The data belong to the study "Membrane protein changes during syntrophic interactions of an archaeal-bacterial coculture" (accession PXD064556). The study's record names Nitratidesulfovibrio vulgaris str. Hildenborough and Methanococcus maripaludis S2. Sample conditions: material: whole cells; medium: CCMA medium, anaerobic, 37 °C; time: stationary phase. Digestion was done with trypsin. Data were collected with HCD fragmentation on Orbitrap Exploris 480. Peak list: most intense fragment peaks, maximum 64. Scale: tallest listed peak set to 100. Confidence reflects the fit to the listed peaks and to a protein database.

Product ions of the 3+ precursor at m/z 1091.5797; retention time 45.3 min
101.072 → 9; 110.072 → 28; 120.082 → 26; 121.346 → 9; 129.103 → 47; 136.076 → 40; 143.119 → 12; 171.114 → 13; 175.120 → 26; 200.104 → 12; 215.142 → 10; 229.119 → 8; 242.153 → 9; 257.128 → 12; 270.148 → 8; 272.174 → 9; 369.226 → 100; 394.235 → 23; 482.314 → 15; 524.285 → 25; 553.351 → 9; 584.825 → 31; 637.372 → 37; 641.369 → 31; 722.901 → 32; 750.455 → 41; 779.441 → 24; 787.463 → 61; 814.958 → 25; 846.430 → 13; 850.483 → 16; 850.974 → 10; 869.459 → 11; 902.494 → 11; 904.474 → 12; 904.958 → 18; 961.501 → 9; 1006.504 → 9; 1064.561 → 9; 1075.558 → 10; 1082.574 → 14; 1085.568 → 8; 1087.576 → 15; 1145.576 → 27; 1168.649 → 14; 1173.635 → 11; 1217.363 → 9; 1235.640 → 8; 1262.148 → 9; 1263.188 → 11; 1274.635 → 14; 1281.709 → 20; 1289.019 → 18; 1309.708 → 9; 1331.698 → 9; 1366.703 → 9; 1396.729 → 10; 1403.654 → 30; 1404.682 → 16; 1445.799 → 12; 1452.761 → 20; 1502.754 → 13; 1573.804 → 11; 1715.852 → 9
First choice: TSVVHIIPSYALYLAAAVEEGGEDPHALPPR 99%
Modifications: none | Formula: C149H230N38O45 | Theoretical neutral mass: 3271.6877 Da | Mass error: +9.0 ppm | Cleavages seen: 20 of 30 | Protein match: Phenylacetate-coenzyme A ligase (paaK-3, Q727W9) | Neutral mass: 3271.717 Da | Residues the ladder does not order: T1-H5, P8-A11, G21-E23, P25-H26
Matched peaks: 175.120 = y1; 272.174 = y2; 369.226 = y3; 482.314 = y4; 553.351 = y5; 787.463 = y7; 394.235 = y7++; 902.494 = y8; 1145.576 = y11; 1274.635 = y12; 1403.654 = y13; 1502.754 = y14; 1715.852 = y17; 1262.148 = y24++; 524.285 = b5; 637.372 = b6; 750.455 = b7; 1168.649 = b11; 584.825 = b11++; 1281.709 = b12; 641.369 = b12++; 722.901 = b13++; 779.441 = b14++; 814.958 = b15++; 850.483 = b16++; 1064.561 = b20++; 1452.761 = b28++; 1366.703 = y26-NH3++; 270.148 = b3-H2O; 1085.568 = prec-H2O+++; 143.119 = int AV-CO; 171.114 = int AV; 229.119 = int VE; 242.153 = int AAV; 110.072 = Imm-H; 136.076 = Imm-Y